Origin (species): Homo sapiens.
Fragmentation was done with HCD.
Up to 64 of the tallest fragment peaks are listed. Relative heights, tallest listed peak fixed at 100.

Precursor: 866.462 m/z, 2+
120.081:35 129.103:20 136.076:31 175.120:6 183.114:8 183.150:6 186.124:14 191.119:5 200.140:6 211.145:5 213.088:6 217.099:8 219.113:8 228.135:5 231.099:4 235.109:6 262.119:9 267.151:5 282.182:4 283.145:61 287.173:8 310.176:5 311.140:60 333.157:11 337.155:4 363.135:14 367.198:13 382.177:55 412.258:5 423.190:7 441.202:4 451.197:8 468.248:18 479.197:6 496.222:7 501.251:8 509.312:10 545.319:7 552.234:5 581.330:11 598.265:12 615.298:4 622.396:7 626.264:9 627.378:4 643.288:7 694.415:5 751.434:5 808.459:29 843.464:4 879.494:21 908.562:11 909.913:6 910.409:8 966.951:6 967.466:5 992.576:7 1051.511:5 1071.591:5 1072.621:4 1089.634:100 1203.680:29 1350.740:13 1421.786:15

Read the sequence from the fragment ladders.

The precursor, m/z 866.462 with charge state 2+, has neutral mass 1730.909 Da.

y ladder from the C-terminus, baseline water + proton = 19.018:
y2 310.176: +291.158 = tentatively K + Y, order unknown
y3 367.198: +57.022 = G
y4 468.248: +101.050 = T
y5 581.330: +113.082 = L/I
y6 694.415: +113.085 = L/I
y7 751.434: +57.019 = G
y8 808.459: +57.025 = G
y9 879.494: +71.035 = A
y10 992.576: +113.082 = L/I
y11 1089.634: +97.058 = P
y12 1203.680: +114.046 = N
y13 1350.740: +147.060 = F
y14 1421.786: +71.046 = A
From the end of the y ladder to the whole peptide (MH+): 310.13 = tentatively F + Y, order unknown

b series, N-terminal end first, starting from the mass of a proton (1.007):
b2 311.140: +310.133 = tentatively F + Y, order unknown
b3 382.177: +71.037 = A
b5 643.288: +261.111 = tentatively F + N, order unknown

Putting the steps together: <gap 310.133>AFNPLAGGLLTG<gap 291.158>. This is not a full sequence. Each L may be isoleucine.

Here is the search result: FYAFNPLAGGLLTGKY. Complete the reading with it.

310.133 = FY (calculated 310.132)
291.158 = KY (calculated 291.158)
Calculated mass 1730.903 Da; observed 1730.909 Da.

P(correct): 0.99
Assigned peaks: y_11 at 1089.634, a_2 at 283.145, b_2 at 311.140, b_3 at 382.177, Imm-F at 120.081, Imm-Y at 136.076, y_8 at 808.459, y_12 at 1203.680, y_9 at 879.494, y_4 at 468.248, y_14 at 1421.786, int. GK at 186.124, y_13 at 1350.740, y_3 at 367.198, int. AFN at 333.157, y_5 at 581.330, int. PLAGGL at 509.312, int. FN at 262.119, b_5-NH3 at 626.264, int. TGK at 287.173, int. AF at 219.113, y_11++ at 545.319, y_10 at 992.576, b_5 at 643.288, int. YAFN at 496.222, int. PL-CO at 183.150, int. YA at 235.109, y_7 at 751.434, y_2 at 310.176, int. AF-CO at 191.119, int. PL at 211.145, int. GGL at 228.135, y_6 at 694.415, a_5 at 615.298, int. PLA at 282.182